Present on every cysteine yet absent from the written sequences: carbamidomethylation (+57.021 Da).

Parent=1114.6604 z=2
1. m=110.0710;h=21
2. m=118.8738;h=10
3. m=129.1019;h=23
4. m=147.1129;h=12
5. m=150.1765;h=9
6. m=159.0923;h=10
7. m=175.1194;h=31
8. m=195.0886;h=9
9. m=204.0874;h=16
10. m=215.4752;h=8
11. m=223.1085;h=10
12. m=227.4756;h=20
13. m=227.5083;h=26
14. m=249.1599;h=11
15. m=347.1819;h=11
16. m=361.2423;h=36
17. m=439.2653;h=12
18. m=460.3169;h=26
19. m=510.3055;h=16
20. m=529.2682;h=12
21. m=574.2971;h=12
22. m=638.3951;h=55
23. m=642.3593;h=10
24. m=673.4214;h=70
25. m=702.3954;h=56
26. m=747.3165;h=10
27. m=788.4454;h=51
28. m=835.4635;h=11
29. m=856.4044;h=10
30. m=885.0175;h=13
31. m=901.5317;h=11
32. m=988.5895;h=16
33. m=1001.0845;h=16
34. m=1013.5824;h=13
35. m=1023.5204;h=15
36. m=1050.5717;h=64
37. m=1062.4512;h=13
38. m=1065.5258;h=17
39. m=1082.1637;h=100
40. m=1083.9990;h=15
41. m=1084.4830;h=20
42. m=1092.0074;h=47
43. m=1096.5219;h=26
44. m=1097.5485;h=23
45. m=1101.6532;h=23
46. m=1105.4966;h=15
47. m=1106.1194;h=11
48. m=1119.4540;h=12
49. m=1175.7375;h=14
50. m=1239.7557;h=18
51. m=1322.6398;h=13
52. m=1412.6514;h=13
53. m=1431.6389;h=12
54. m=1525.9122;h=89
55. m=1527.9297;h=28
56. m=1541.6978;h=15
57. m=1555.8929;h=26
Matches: {"KVAGM(+15.99)AKPTLIISLN(+0.98)GGVVTIK isolated at M+1": 0.85}
PTMs: oxidation on M5 and deamidation on N15
Calculated mass: 2226.3021 Da
Explained intensity: 40%
Protein match: Fatty acid-binding protein, adipocyte (FABP4, P48035)
Protein positions: 32-53
Observed mass: 2227.306 Da (M+1 peak)
Order not shown by the fragments: K1-A6, P8-L10, G16-V18, T20-I21
Annotation:
147.11,y1
361.24,y3
460.32,y4
673.42,y7
788.45,y8
901.53,y9
1101.65,y11
1525.91,y15
574.30,b6
702.40,b7
1013.58,b10
1239.76,b12
129.10,y1-H2O
439.27,b5-CH4SO
510.31,b6-CH4SO
638.40,b7-CH4SO

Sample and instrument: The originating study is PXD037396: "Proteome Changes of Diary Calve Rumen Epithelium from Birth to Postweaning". Sample from Bos taurus. Sample conditions: strain: Holstein; material: rumen epithelium. The digestion used trypsin. Instrument and fragmentation method: Q Exactive HF, HCD.